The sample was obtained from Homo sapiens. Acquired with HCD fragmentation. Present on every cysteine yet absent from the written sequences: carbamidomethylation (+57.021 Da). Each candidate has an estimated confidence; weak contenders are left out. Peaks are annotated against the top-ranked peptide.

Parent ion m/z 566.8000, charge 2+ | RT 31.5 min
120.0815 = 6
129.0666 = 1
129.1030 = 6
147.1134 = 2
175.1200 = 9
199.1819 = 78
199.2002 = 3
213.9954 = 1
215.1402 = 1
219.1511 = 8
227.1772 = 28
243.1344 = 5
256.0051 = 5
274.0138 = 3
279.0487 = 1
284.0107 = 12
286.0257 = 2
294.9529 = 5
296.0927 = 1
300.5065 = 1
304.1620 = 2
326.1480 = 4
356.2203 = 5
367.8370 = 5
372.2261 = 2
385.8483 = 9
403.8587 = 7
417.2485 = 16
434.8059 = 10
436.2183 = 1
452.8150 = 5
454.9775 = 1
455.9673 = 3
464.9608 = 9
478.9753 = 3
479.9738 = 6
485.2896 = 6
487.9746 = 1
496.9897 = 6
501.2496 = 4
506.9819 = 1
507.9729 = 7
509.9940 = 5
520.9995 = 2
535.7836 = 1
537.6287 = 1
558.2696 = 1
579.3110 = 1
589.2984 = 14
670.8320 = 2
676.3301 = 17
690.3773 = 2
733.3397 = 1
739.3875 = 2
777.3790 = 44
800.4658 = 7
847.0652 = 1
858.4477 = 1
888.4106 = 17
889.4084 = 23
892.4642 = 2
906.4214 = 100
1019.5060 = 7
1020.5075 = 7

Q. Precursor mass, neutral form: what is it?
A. From (m/z − 1.00728) × 2 we get 1131.585 Da.

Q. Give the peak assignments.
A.
175.1200 y1 +R
304.1620 y2 +E
417.2485 y3 +I
589.2984 y5 +GD
676.3301 y6 +S
777.3790 y7 +T
906.4214 y8 +E
1019.5060 y9 +I
227.1772 b2 +II
356.2203 b3 +E
888.4106 y8-H2O
501.2496 y9-H2O^2
199.1819 a2
215.1402 IE-CO internal
243.1344 IE internal
1020.5075 y9 13C

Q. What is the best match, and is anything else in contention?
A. IIETSGDIER (confidence 99%)

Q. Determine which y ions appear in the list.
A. y1, y2, y3, y5, y6, y7, y8 and y9.

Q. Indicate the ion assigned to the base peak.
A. The peak at m/z 906.4214 belongs to y8, i.e. the last 8 residues (ETSGDIER), charge 1+.

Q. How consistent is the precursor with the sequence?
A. Theoretical m/z 566.7959; mass error +7.3 ppm.

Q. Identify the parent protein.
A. Glycerol kinase 2 (GK2, Q14410), residues 338 to 347.